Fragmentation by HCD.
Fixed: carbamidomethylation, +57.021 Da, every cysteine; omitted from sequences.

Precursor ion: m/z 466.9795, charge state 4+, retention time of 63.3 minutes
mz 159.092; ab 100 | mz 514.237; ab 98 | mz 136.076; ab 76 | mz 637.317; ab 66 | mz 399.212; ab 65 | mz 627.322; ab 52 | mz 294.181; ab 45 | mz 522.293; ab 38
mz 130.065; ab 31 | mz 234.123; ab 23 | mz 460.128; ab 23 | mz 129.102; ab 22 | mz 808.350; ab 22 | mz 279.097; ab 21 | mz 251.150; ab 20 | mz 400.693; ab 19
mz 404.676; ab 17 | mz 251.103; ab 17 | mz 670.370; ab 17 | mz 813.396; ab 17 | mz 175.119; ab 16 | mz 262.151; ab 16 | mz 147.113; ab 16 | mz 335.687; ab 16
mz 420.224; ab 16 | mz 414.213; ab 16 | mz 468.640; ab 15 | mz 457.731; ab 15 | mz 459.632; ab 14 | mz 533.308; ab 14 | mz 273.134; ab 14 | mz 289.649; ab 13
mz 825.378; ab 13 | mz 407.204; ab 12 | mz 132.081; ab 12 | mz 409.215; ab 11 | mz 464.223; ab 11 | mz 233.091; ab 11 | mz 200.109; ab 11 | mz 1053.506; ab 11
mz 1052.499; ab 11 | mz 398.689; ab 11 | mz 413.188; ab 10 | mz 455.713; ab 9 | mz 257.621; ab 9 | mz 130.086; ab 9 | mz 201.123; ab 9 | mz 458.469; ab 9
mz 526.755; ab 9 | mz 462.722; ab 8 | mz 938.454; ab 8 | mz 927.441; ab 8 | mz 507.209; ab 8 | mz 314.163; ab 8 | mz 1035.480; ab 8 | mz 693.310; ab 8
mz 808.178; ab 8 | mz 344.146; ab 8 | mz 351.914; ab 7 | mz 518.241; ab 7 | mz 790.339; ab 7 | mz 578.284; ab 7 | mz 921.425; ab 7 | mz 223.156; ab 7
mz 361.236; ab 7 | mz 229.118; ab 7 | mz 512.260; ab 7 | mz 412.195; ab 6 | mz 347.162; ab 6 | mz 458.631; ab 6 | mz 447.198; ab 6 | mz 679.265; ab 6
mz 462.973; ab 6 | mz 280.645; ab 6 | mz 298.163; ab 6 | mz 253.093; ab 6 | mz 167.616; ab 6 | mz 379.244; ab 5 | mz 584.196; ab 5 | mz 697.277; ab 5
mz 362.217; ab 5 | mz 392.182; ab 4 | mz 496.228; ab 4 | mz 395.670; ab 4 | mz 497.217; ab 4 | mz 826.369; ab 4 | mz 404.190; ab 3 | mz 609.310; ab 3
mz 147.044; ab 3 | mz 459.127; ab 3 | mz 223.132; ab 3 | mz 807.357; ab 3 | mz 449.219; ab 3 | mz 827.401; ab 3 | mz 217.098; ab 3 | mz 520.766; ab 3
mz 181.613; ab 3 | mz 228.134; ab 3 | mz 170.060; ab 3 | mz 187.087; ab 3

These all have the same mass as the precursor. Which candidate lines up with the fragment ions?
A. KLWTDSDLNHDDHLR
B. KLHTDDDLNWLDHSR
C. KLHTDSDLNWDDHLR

B fits best. Compare the matched b and y ions: 1 for A, 23 for B and 5 for C.

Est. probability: 99%
Peak identities:
175.12	y1
262.15	y2
399.21	y3
200.11	y3²⁺
514.24	y4
257.62	y4²⁺
627.32	y5
314.16	y5²⁺
813.40	y6
407.20	y6²⁺
927.44	y7
464.22	y7²⁺
520.77	y8²⁺
578.28	y9²⁺
693.31	y11²⁺
496.23	y12³⁺
379.24	b3
298.16	b5²⁺
825.38	b7
413.19	b7²⁺
938.45	b8
1052.50	b9
526.76	b9²⁺
497.22	y4-NH3
609.31	y5-H2O
398.69	y6-NH3²⁺
455.71	y7-NH3²⁺
512.26	y8-NH3²⁺
361.24	b3-H2O
362.22	b3-NH3
181.61	b3-NH3²⁺
289.65	b5-NH3²⁺
347.16	b6-NH3²⁺
807.36	b7-H2O
808.35	b7-NH3
404.19	b7-H2O²⁺
404.68	b7-NH3²⁺
921.43	b8-NH3
1035.48	b9-NH3
518.24	b9-NH3²⁺
462.72	precursor-NH3⁴⁺
201.12	int. DL-CO
223.16	int. LH-CO
228.13	int. LN
229.12	int. DL
251.15	int. LH
253.09	int. DH
344.15	int. DDL
414.21	int. LNW
159.09	immonium W
462.97	precursor-NH3⁴⁺+i
1053.51	b9+i